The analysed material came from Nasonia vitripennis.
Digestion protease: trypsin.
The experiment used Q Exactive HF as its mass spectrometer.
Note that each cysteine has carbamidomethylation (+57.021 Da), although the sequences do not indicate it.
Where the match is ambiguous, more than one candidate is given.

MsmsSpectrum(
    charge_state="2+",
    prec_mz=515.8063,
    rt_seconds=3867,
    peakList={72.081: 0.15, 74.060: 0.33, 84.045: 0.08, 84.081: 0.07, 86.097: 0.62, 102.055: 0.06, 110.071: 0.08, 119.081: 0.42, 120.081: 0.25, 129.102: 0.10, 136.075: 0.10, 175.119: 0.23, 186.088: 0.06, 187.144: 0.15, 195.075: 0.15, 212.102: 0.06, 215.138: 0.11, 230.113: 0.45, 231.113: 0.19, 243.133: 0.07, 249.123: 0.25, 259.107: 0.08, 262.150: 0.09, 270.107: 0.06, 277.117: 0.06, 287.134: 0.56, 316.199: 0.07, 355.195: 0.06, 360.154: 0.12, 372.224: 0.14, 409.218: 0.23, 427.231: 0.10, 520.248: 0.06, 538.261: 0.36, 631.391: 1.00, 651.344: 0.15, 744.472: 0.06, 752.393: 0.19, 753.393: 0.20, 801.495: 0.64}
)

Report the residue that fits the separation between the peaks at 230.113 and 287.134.
The two peaks differ by 57.021; this matches glycine (G), residue mass 57.021.

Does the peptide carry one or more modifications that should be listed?
The answer is no.

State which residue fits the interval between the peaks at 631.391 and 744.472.
The step is 113.081; leucine or isoleucine (L/I) has residue mass 113.084 and matches it.

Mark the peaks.
y1 +R 175.12, y5 631.39, y5^2+ 316.20, y6 +L 744.47, y7 +G 801.50, b2 +TQ 230.11, b3 +G 287.13, b2-H2O 212.10, b3-NH3 270.11, a1 74.06, internal QG 186.09, Imm-V 72.08, Imm-Q-NH3 84.05, Imm-L/I 86.10, Imm-F 120.08

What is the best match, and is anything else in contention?
TQGLPIFVR (prob. 0.99)
Probably mixed in: EFTLEFSR/2 at m/z 514.76, with y2 262.15, b2 277.12, y3 409.22, y4 538.26, y5 651.34, y6 752.39